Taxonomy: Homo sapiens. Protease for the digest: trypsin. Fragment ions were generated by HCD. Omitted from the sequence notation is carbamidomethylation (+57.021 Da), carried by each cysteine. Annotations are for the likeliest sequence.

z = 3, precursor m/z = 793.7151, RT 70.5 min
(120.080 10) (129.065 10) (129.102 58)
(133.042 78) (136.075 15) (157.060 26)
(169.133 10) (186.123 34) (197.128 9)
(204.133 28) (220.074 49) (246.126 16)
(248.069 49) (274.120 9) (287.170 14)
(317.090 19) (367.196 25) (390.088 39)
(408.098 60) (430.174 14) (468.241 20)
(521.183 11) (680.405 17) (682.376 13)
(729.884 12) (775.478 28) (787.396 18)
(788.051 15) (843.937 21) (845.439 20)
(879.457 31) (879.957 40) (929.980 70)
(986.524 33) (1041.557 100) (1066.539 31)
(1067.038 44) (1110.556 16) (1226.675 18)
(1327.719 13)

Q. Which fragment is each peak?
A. 129.102 [y1-18] | 133.042 [a1] | 136.075 [Y immonium] | 169.133 [int. PV-28] | 186.123 [y2-18] | 197.128 [int. PV] | 204.133 [y2] | 220.074 [a2] | 246.126 [int. CL-28] | 248.069 [b2] | 274.120 [int. CL] | 287.170 [int. TGK] | 367.196 [y3] | 390.088 [b3-18] | 408.098 [b3] | 468.241 [y4] | 521.183 [b4] | 682.376 [y6] | 729.884 [y13(2+)] | 787.396 [y14(2+)] | 843.937 [y15(2+)] | 845.439 [y7] | 879.457 [y16(2+)] | 879.957 [y16(2+) iso1] | 929.980 [y17(2+)] | 986.524 [y18(2+)] | 1041.557 [y9] | 1066.539 [y19(2+)] | 1067.038 [y19(2+) iso1] | 1226.675 [y11] | 1327.719 [y12]

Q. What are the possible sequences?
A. CSCLTALDMTGKPVYTLTYGK
Certainty: confident

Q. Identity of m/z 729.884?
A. m/z 729.884 represents y13(2+), namely the last 13 residues (MTGKPVYTLTYGK), charge 2+.

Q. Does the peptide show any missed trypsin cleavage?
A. No site was missed.

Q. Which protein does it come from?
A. Disco-interacting protein 2 homolog B (DIP2B, Q9P265), residues 353 to 373.

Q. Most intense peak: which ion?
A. The annotation at m/z 1041.557 is y9, which stands for the last 9 residues (PVYTLTYGK), charge 1+.